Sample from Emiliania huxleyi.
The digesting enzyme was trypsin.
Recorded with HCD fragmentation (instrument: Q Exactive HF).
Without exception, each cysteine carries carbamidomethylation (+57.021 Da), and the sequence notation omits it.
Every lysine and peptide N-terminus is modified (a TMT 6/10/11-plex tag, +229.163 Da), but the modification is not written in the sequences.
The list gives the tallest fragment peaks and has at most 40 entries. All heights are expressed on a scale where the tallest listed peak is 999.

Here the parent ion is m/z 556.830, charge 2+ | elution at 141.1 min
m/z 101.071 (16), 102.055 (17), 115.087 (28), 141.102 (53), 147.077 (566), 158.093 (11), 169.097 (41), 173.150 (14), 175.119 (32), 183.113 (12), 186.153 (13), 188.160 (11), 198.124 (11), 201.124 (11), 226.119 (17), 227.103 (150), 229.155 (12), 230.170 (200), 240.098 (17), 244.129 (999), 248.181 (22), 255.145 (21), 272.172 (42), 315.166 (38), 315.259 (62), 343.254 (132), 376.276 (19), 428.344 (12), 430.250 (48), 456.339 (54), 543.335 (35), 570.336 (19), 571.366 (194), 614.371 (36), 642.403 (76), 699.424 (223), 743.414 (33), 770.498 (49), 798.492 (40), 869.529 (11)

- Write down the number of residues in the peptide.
  Its length is 9 residues.

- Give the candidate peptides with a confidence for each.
  LLDAGVAPQ [high]

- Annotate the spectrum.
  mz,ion
101.071,immonium Q
141.102,internal-AP-CO
147.077,y1
169.097,internal-AP
226.119,y2-H2O
227.103,y2-NH3
230.170,cleaved tag
244.129,y2
315.166,y3
315.259,a1
343.254,b1
428.344,a2
456.339,b2
571.366,b3
642.403,b4
699.424,b5
770.498,a6
798.492,b6
869.529,b7